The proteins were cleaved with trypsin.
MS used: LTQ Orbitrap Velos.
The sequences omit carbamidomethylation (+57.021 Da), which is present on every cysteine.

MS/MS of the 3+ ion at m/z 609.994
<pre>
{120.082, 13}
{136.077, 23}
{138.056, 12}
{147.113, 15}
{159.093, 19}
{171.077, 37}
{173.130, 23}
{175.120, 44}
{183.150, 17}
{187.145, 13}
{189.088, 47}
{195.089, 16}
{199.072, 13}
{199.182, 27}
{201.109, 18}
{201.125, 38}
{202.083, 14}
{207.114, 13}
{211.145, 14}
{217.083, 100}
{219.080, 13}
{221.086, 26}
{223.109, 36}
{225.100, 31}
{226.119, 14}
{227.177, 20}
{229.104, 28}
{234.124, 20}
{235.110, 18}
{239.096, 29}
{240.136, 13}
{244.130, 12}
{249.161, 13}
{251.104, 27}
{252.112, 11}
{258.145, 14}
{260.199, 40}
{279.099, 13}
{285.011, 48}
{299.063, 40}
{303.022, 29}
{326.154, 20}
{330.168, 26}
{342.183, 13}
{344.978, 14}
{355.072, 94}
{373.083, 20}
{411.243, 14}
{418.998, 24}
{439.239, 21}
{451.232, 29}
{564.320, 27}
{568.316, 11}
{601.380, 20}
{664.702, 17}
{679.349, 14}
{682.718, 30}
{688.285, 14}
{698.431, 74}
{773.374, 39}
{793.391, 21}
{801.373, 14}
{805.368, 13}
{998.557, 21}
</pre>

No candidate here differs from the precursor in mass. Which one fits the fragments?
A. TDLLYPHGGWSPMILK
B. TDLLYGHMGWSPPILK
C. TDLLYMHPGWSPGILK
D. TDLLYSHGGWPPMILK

TDLLYSHGGWPPMILK, option D.

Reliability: 0.99
Fragment matches: 136.077 immonium Y, 147.113 y1, 159.093 immonium W, 187.145 y3²⁺, 189.088 a2, 199.072 b2-H2O, 217.083 b2, 252.112 int. HGG, 260.199 y2, 326.154 int. PPM, 330.168 b3, 439.239 int. PPMI, 568.316 y10²⁺, 601.380 y5, 698.431 y6, 998.557 y9